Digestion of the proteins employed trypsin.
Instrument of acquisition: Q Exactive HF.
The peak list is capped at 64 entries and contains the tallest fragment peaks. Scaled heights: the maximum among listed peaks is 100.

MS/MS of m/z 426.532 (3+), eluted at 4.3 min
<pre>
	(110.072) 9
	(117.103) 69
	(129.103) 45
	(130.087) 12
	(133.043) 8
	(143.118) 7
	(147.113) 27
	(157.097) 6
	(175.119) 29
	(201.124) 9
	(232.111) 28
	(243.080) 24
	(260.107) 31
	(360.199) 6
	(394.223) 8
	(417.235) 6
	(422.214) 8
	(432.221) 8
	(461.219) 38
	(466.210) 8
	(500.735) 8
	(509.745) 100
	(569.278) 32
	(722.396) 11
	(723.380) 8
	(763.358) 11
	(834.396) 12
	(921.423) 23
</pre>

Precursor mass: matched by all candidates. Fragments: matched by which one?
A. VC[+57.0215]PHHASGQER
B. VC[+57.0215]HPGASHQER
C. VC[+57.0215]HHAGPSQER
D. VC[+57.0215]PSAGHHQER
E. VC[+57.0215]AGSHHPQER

VC[+57.0215]PSAGHHQER, candidate D. Looking at matched b and y ions, we get 6 for A, 5 for B, 4 for C, 9 for D and 4 for E.

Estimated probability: 99%
Fragment annotation: 175.12 y1; 432.22 y3; 569.28 y4; 763.36 y6; 834.40 y7; 921.42 y8; 461.22 y8++; 509.75 y9++; 260.11 b2; 500.74 y9-H2O++; 232.11 a2; 110.07 immonium H; 133.04 immonium C(cam)